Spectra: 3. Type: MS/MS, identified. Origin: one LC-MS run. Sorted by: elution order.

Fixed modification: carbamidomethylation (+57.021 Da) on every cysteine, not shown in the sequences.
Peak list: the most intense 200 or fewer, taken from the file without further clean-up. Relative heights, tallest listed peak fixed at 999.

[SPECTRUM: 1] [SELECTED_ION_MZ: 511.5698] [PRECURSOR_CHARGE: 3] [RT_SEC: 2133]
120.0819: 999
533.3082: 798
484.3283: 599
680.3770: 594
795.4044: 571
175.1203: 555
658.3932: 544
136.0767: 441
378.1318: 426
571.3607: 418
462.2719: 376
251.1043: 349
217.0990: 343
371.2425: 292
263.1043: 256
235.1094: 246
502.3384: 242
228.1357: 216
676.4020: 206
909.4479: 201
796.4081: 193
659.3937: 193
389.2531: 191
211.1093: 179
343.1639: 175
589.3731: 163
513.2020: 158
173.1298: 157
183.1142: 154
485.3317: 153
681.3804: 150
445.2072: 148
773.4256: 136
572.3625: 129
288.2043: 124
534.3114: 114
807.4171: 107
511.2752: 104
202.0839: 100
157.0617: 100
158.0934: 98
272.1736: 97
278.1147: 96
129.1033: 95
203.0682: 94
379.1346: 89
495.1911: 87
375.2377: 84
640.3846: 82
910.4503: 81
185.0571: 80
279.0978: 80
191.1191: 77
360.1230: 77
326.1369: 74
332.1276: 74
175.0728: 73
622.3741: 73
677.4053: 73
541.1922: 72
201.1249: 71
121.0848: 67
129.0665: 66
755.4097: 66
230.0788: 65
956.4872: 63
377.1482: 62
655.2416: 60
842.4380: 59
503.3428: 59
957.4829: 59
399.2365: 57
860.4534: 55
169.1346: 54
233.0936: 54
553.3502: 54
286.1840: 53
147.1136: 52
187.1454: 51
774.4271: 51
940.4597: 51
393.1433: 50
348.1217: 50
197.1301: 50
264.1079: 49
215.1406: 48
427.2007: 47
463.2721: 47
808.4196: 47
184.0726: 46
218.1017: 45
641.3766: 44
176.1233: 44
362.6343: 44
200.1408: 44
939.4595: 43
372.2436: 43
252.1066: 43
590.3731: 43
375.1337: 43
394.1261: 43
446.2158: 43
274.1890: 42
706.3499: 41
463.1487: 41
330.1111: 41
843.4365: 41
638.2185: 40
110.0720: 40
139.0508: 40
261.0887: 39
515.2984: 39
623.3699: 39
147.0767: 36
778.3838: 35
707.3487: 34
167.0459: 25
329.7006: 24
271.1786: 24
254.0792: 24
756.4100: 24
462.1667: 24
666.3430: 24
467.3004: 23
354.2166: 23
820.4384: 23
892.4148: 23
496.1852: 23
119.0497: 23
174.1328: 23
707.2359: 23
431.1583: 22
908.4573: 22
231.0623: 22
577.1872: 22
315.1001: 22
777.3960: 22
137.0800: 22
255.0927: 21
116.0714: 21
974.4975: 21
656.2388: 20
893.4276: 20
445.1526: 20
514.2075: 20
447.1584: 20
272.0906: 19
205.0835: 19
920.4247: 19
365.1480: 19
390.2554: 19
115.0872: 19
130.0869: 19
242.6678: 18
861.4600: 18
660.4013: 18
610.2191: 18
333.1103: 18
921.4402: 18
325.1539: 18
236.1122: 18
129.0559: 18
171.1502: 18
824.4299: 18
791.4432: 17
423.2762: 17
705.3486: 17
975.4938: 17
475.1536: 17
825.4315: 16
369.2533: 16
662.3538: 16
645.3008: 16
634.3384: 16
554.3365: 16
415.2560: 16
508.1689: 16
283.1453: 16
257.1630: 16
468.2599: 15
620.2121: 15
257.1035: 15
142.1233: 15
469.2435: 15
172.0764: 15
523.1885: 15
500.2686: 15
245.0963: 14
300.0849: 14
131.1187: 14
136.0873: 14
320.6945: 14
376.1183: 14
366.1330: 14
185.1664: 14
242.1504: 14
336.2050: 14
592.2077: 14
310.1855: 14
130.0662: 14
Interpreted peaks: 120.0819 immonium F | 121.0848 immonium F M+1 | 136.0767 immonium Y | 137.0800 immonium Y M+1 | 147.0767 int(SS-28) | 157.0617 int(SS-18) | 158.0934 y1-17 | 173.1298 int(SL-28) | 174.1328 int(SL-28) M+1 | 175.0728 int(SS) | 175.1203 y1 | 176.1233 y1 M+1 | 183.1142 int(SL-18) | 184.0726 int(NS-18) | 185.0571 int(SD-18) | 187.1454 int(LT-28) | 197.1301 int(LT-18) | 201.1249 int(SL) | 202.0839 int(NS) | 203.0682 int(SD) | 215.1406 int(LT) | 231.0623 int(DD) | 235.1094 a2 | 236.1122 a2 M+1 | 242.6678 y4-18^2 | 245.0963 b2-18 | 251.1043 int(DY-28) | 252.1066 int(DY-28) M+1 | 263.1043 b2 | 264.1079 b2 M+1 | 271.1786 y2-17 | 278.1147 int(YN) | 279.0978 int(DY) | 286.1840 y5-18^2 | 288.2043 y2 | 329.7006 y6-18^2 | 360.1230 b3-18 | 365.1480 int(YNS) | 371.2425 y3-18 | 372.2436 y3-18 M+1 | 378.1318 b3 | 379.1346 b3 M+1 | 389.2531 y3 | 390.2554 y3 M+1 | 393.1433 int(DYN) | 394.1261 int(DDY) | 415.2560 int(SLTL) | 484.3283 y4-18 | 485.3317 y4-18 M+1 | 502.3384 y4 | 503.3428 y4 M+1 | 508.1689 int(DDYN) | 513.2020 a4 | 514.2075 a4 M+1 | 523.1885 b4-18 | 541.1922 b4 | 571.3607 y5-18 | 572.3625 y5-18 M+1 | 589.3731 y5 | 590.3731 y5 M+1 | 638.2185 b5-17 | 655.2416 b5 | 656.2388 b5 M+1 | 658.3932 y6-18 | 659.3937 y6-18 M+1 | 660.4013 y6-18 M+2 | 676.4020 y6 | 677.4053 y6 M+1 | 773.4256 y7-18 | 774.4271 y7-18 M+1 | 860.4534 y8-18 | 861.4600 y8-18 M+1 | 974.4975 y9-18 | 975.4938 y9-18 M+1
Potential peptides: {"FDDYNSDSSLTLR": "very strong"}
Matched intensity: 54%
Protein match: Follistatin-related protein 4 (FSTL4, Q6MZW2)

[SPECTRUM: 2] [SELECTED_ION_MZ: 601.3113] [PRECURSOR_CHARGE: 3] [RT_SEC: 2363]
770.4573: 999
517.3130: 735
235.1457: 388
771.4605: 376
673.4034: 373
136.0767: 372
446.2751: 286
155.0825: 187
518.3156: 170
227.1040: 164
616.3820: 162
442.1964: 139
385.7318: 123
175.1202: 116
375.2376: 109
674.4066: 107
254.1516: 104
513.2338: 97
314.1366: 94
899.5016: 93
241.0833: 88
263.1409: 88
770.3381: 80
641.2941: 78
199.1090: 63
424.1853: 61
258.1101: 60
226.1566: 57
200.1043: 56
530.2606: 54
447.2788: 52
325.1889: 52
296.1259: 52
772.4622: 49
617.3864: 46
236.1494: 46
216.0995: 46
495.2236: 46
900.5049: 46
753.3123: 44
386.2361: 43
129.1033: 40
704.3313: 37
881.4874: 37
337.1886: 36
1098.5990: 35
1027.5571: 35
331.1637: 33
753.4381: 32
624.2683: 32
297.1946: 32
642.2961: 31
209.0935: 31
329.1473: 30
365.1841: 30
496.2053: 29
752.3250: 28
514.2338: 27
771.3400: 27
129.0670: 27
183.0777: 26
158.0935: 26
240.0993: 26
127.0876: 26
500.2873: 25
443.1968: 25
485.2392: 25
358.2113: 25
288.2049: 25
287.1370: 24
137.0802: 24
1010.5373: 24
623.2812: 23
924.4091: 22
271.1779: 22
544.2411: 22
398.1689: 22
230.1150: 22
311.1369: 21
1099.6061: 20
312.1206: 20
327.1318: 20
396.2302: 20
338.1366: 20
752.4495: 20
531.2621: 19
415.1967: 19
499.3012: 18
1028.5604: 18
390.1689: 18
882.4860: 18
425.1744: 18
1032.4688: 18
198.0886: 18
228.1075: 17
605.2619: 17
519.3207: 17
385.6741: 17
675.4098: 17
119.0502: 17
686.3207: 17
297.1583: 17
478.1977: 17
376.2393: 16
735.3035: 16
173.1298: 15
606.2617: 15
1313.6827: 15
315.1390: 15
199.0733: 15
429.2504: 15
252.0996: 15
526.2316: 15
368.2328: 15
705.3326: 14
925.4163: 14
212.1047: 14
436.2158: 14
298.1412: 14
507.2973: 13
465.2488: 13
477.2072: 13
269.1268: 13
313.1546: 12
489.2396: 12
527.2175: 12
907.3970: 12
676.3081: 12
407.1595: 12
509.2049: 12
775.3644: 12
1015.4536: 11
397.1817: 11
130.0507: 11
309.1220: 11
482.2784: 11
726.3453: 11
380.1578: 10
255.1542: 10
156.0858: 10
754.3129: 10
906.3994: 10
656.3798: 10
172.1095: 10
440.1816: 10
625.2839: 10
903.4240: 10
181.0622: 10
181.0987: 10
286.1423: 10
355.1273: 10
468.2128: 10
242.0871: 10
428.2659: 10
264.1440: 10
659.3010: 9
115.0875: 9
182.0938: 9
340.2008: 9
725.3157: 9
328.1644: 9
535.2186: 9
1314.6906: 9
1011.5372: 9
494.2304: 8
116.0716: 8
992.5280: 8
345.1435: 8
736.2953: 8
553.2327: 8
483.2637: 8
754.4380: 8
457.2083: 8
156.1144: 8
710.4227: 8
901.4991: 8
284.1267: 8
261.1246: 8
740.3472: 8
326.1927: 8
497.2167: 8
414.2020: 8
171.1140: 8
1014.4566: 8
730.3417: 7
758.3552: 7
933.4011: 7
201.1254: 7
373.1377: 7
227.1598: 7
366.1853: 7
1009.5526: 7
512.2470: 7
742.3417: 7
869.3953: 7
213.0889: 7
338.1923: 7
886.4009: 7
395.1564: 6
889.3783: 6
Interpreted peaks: 127.0876 int(PG-28) | 136.0767 immonium Y | 137.0802 immonium Y M+1 | 155.0825 int(PG) | 156.0858 int(PG) M+1 | 158.0935 y1-17 | 171.1140 int(VA) | 172.1095 int(QA-28) | 173.1298 int(SL-28) | 175.1202 y1 | 198.0886 int(SQ-18) | 199.1090 int(PE-28) | 200.1043 int(QA) | 201.1254 int(SL) | 209.0935 int(PE-18) | 212.1047 int(AAS-18) | 216.0995 int(SQ) | 227.1040 int(PE) | 228.1075 int(PE) M+1 | 230.1150 int(AAS) | 235.1457 a2 | 236.1494 a2 M+1 | 240.0993 int(QE-18) | 254.1516 int(PGV) | 255.1542 int(PGV) M+1 | 258.1101 int(QE) | 261.1246 int(YP) | 263.1409 b2 | 264.1440 b2 M+1 | 269.1268 int(SQA-18) | 271.1779 y2-17 | 284.1267 int(EPG) | 287.1370 int(SQA) | 288.2049 y2 | 296.1259 int(PES-18) | 311.1369 int(AQE-18) | 314.1366 int(PES) | 315.1390 int(PES) M+1 | 325.1889 int(PGVA) | 326.1927 int(PGVA) M+1 | 327.1318 int(ESQ-18) | 328.1644 int(QAQ) | 329.1473 int(AQE) | 345.1435 int(ESQ) | 358.2113 y3-17 | 375.2376 y3 | 376.2393 y3 M+1 | 385.7318 y8^2 | 386.2361 y8^2 M+1 | 390.1689 int(YPE) | 396.2302 int(PGVAA) | 415.1967 int(SQAQ) | 428.2659 y4-18 | 429.2504 y4-17 | 442.1964 int(PESQ) | 443.1968 int(PESQ) M+1 | 446.2751 y4 | 447.2788 y4 M+1 | 457.2083 int(QAQE) | 489.2396 b4 | 499.3012 y5-18 | 500.2873 y5-17 | 513.2338 int(PESQA) | 514.2338 int(PESQA) M+1 | 517.3130 y5 | 518.3156 y5 M+1 | 519.3207 y5 M+2 | 616.3820 y6 | 617.3864 y6 M+1 | 641.2941 int(PESQAQ) | 642.2961 int(PESQAQ) M+1 | 656.3798 y7-17 | 673.4034 y7 | 674.4066 y7 M+1 | 675.4098 y7 M+2 | 686.3207 b6-18 | 704.3313 b6 | 705.3326 b6 M+1 | 752.4495 y8-18 | 753.4381 y8-17 | 754.4380 y8-17 M+1 | 770.4573 y8 | 771.4605 y8 M+1 | 772.4622 y8 M+2 | 775.3644 b7 | 881.4874 y9-18 | 882.4860 y9-18 M+1 | 886.4009 b8-17 | 899.5016 y9 | 900.5049 y9 M+1 | 903.4240 b8 | 1009.5526 y10-18 | 1010.5373 y10-17 | 1011.5372 y10-17 M+1 | 1014.4566 b9-18 | 1027.5571 y10 | 1028.5604 y10 M+1 | 1032.4688 b9 | 1098.5990 y11 | 1099.6061 y11 M+1 | 1313.6827 y13 | 1314.6906 y13 M+1
Potential peptides: {"VYPESQAQEPGVAASLR": "very strong"}
Matched intensity: 81%
Protein match: Follistatin-related protein 4 (FSTL4, Q6MZW2)

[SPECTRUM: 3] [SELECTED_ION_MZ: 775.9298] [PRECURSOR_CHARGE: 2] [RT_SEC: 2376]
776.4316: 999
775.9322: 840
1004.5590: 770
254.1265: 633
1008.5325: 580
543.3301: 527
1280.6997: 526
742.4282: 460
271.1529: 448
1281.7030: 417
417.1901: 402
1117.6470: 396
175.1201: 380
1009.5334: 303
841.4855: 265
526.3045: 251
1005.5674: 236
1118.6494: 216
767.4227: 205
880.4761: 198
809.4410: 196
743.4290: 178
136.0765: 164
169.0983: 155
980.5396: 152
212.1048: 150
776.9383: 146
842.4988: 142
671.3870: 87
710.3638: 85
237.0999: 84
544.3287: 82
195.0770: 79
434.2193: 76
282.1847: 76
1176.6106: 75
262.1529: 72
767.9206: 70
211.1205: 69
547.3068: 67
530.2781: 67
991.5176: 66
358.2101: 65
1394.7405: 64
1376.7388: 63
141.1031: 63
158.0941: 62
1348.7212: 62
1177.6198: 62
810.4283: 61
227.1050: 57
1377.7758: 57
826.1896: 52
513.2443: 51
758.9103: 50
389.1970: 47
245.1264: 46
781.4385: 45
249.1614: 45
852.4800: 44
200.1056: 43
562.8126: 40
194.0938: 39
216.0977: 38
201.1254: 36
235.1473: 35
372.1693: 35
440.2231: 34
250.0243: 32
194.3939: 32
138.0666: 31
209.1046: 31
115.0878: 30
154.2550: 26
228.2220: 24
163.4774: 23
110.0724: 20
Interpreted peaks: 136.0765 immonium Y | 141.1031 int(PA-28) | 158.0941 y1-17 | 169.0983 int(PA) | 175.1201 y1 | 200.1056 int(AQ) | 201.1254 int(LS) | 245.1264 y2-17 | 254.1265 b2-17 | 262.1529 y2 | 271.1529 b2 | 282.1847 int(PAL) | 358.2101 y3-17 | 417.1901 b3-17 | 434.2193 b3 | 440.2231 int(YIY) | 526.3045 y5-17 | 530.2781 b4-17 | 543.3301 y5 | 544.3287 y5 M+1 | 547.3068 b4 | 671.3870 y6 | 710.3638 b5 | 742.4282 y7 | 743.4290 y7 M+1 | 767.4227 p-17^2 | 767.9206 p-17^2 M+1 | 775.9322 p^2 | 776.4316 p^2 M+1 | 776.9383 p^2 M+2 | 781.4385 a6 | 809.4410 b6 | 841.4855 y8 | 852.4800 a7 | 880.4761 b7 | 980.5396 a8 | 991.5176 b8-17 | 1004.5590 y9 | 1005.5674 y9 M+1 | 1008.5325 b8 | 1009.5334 b8 M+1 | 1117.6470 y10 | 1118.6494 y10 M+1 | 1176.6106 b10 | 1177.6198 b10 M+1 | 1280.6997 y11 | 1281.7030 y11 M+1 | 1376.7388 b12
Potential peptides: {"NRYIYVAQPALSR": "very strong"}
Matched intensity: 88%
Protein match: Follistatin-related protein 4 (FSTL4, Q6MZW2)

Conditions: The sample material stems from Homo sapiens. Digestion was done with trypsin. Fragmentation | HCD.